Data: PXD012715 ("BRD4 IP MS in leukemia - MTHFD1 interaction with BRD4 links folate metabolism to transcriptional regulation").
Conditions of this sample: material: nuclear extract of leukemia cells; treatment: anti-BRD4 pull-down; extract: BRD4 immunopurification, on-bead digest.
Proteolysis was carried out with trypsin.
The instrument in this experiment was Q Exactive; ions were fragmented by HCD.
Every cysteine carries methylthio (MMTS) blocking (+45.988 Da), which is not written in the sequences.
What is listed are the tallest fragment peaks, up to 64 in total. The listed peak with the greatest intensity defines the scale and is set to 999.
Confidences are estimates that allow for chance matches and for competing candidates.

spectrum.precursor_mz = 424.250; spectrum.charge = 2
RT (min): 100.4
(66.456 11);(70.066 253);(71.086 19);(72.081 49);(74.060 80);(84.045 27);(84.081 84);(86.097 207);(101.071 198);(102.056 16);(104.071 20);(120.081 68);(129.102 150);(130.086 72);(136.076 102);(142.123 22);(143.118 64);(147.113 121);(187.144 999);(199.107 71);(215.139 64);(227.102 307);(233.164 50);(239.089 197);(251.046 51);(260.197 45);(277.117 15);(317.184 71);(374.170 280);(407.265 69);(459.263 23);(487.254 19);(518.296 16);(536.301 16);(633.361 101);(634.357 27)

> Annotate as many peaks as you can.
70.066 -> imm(P), 74.060 -> a1, 84.045 -> imm(E-H2O), 84.081 -> imm(K-NH3), 86.097 -> imm(L/I), 102.056 -> imm(E), 120.081 -> imm(F), 129.102 -> y1-H2O, 130.086 -> y1-NH3, 147.113 -> y1, 187.144 -> a2, 199.107 -> internal-PE-CO, 215.139 -> b2, 227.102 -> internal-PE, 260.197 -> y2, 277.117 -> internal-EF, 317.184 -> y5++, 374.170 -> internal-PEF, 407.265 -> y3, 487.254 -> internal-LPEF, 518.296 -> y4-H2O, 633.361 -> y5

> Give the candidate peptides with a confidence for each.
- TLPEFIK, 0.99